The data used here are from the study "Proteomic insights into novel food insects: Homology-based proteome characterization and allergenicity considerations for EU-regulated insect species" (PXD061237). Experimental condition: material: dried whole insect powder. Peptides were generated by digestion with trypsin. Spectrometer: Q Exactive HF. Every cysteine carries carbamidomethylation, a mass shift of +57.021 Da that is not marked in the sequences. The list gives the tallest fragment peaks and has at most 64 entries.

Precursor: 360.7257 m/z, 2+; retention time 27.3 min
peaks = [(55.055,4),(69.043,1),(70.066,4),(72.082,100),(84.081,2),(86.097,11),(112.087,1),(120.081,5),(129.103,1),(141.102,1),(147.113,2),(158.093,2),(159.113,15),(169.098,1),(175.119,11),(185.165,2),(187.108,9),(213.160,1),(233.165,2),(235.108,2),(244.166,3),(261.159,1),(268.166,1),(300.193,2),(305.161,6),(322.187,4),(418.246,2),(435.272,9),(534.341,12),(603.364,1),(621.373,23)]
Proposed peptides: no peptide assigned